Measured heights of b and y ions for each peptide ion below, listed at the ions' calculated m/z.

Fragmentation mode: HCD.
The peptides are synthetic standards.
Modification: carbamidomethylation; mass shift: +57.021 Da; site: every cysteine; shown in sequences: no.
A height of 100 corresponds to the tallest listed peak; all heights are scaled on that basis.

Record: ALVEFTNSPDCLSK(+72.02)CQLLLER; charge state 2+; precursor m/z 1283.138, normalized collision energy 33
175.119;100 (y1)|185.128;85 (b2)|530.330;72 (y4)|417.246;66 (y3)|304.162;45 (y2)|
284.197;44 (b3)|1904.920;41 (y15)|1606.793;38 (y12)|643.414;28 (y5)|413.239;24 (b4)|
771.472;17 (y6)|959.483;12 (b9)

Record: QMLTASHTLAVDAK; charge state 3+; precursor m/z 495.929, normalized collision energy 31
218.150;100 (y2)|147.113;58 (y1)|557.299;47 (y11++)|717.414;34 (y7)|616.366;30 (y6)|
471.256;27 (y9++)|613.841;20 (y12++)|427.740;20 (y8++)|503.282;19 (y5)|333.177;18 (y3)|
474.238;18 (b4)|506.775;18 (y10++)|260.106;9 (b2)|432.245;8 (y4)|854.473;7 (y8)|
941.505;7 (y9)|373.190;5 (b3)|1012.542;4 (y10)|527.771;3 (b10++)|769.366;2 (b7)|
1113.590;2 (y11)|252.145;2 (y5++)|492.253;1 (b9++)|1054.535;1 (b10)

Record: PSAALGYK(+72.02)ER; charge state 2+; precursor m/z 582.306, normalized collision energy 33
724.362;100 (y5)|1066.553;73 (y9)|979.521;65 (y8)|837.446;56 (y6)|175.119;50 (y1)|
908.484;43 (y7)|327.166;38 (b4)|256.129;36 (b3)|185.092;24 (b2)|667.341;21 (y4)|
504.278;7 (y3)|440.250;4 (b5)|497.272;3 (b6)

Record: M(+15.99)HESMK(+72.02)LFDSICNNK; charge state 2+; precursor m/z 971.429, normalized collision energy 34
285.102;100 (b2)|261.156;65 (y2)|414.144;54 (b3)|501.176;53 (b4)|832.333;47 (b6)|
147.113;37 (y1)|375.199;37 (y3)|945.417;29 (b7)|764.860;16 (y12++)|632.217;10 (b5)

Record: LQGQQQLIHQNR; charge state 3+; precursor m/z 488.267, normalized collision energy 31
611.326;100 (y10++)|554.279;97 (y4)|667.363;81 (y5)|242.150;59 (b2)|175.119;50 (y1)|
417.220;46 (y3)|780.448;33 (y6)|555.289;26 (b5)|277.643;23 (y4++)|1036.565;21 (y8)|
908.506;20 (y7)|675.355;19 (y11++)|289.162;16 (y2)|390.727;15 (y6++)|454.757;12 (y7++)|
427.230;10 (b4)|683.347;9 (b6)|582.815;9 (y9++)|518.786;5 (y8++)|909.515;4 (b8)|
299.171;3 (b3)|523.791;2 (b9++)|796.431;1 (b7)|209.114;1 (y3++)

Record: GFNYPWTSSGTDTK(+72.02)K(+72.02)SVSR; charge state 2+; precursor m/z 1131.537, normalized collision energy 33
175.119;100 (y1)|319.140;77 (b3)|1396.691;53 (y12)|1497.739;47 (y13)|205.097;46 (b2)|
448.251;32 (y4)|1309.659;31 (y11)

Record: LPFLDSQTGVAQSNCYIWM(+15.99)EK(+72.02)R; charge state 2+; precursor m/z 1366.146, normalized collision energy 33
358.213;100 (b3)|211.144;85 (b2)|375.235;56 (y2)|175.119;43 (y1)|837.392;36 (y5)|
471.297;33 (b4)|504.278;23 (y3)|651.313;22 (y4)

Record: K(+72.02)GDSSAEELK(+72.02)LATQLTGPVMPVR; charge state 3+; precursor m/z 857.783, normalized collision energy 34
175.119;100 (y1)|186.124;60 (y3++)|755.423;46 (y7)|274.122;39 (b5++)|1035.534;35 (b19++)|
1373.679;29 (b12)|989.442;28 (b9)|698.402;24 (y6)|371.240;20 (y3)|856.471;18 (y8)|
258.145;16 (b2)|1097.614;14 (y10)|1149.580;14 (b21++)|502.281;13 (y4)|747.316;12 (b7)

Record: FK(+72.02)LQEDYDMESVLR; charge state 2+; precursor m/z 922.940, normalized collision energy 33
1497.689;100 (y12)|348.192;93 (b2)|1256.546;62 (y10)|1384.605;58 (y11)|1127.504;43 (y9)|
1012.477;41 (y8)|734.387;39 (y6)|461.276;28 (b3)|175.119;20 (y1)|849.406;20 (y13++)|
849.413;20 (y7)|474.303;17 (y4)|603.346;9 (y5)|288.203;8 (y2)|387.271;5 (y3)|
589.334;3 (b4)|718.377;2 (b5)|1111.494;1 (b8)